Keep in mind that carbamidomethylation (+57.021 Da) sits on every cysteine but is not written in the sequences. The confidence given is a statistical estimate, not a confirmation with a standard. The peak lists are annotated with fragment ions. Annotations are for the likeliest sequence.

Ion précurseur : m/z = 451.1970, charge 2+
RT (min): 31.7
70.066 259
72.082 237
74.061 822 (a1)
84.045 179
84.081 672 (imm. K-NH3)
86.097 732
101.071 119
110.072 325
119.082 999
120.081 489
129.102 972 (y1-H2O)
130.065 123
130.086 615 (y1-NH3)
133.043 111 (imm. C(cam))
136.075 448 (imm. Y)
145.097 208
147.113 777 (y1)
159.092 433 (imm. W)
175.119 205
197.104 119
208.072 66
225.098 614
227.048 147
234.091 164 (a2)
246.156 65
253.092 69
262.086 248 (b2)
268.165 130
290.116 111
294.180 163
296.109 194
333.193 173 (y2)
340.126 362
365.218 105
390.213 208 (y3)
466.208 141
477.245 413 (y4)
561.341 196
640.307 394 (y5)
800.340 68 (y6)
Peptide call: TCYSGWK
Confidence: high, 99%
Runners-up: none close
Modifications: only the fixed ones
Monoisotopic mass: 900.3800 Da
Mass error: -0.6 ppm
Explained intensity: 51%
Bond coverage: 6 of 6
Observed mass: 900.379 Da

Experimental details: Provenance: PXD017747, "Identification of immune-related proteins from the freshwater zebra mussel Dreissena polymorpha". In terms of species, the sample is from Dreissena polymorpha. The proteins were cleaved with trypsin. Spectra from Q Exactive HF.